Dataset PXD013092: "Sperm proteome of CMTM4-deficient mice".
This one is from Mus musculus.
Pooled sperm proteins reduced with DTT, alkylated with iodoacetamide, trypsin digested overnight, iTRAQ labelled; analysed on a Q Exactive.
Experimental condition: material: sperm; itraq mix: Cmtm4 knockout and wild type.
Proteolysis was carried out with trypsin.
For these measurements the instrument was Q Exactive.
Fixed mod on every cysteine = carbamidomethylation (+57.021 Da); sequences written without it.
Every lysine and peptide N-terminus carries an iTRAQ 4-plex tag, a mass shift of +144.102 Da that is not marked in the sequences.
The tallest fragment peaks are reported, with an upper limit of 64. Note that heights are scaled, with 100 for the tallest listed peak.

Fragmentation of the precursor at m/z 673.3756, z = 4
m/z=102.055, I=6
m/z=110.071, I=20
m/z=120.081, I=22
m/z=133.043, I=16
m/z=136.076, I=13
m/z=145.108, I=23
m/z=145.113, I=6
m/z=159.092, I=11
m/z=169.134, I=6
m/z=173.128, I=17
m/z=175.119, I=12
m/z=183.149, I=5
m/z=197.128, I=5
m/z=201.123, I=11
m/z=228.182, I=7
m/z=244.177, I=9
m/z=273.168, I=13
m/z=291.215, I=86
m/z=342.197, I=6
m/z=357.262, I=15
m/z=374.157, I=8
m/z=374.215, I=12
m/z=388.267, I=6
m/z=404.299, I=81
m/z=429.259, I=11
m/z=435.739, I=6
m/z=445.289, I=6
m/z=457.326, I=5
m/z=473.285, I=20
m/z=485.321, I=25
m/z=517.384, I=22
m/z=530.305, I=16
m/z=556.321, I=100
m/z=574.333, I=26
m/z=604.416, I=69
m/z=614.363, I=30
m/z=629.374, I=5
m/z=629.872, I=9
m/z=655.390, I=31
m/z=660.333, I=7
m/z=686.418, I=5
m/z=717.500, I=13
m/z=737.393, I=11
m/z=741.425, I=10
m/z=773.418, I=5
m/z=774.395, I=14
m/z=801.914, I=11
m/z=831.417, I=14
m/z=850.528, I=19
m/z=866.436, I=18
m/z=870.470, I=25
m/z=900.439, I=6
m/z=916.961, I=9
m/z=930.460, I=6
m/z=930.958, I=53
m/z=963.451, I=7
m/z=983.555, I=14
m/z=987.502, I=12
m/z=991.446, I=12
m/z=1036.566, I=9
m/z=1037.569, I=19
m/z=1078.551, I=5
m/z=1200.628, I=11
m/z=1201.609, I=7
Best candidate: VLQECGCPLKEEELISLLK
Assignment confidence: almost certain, 99%
PTMs: only the fixed ones
Intensity explained: 58%
Bond coverage: 16 of 18
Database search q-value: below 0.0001
Source protein: EF-hand calcium-binding domain-containing protein 6 (Efcab6, Q6P1E8)
Position in protein: 1007-1025
Protein's organism: Mus musculus
Residues the ladder does not order: P8-K10
Fragment assignments: imm(E) 102.06, imm(C(cam)) 133.04, intact tag 145.11, int IS-CO 173.13, int IS 201.12, b(1) 244.18, y(1) 291.22, b(2) 357.26, y(2) 404.30, a(3) 457.33, b(3) 485.32, y(3) 517.38, y(4) 604.42, b(4) 614.36, int KEEE 660.33, y(5) 717.50, b(10)(2+) 737.39, int PLKEE 741.43, b(5) 774.40, b(11)(2+) 801.91, b(6) 831.42, y(12)(2+) 850.53, b(12)(2+) 866.44, int PLKEEE 870.47, b(13)(2+) 930.96, a(7) 963.45, b(14)(2+) 987.50, b(7) 991.45, b(16)-H2O(2+) 1078.55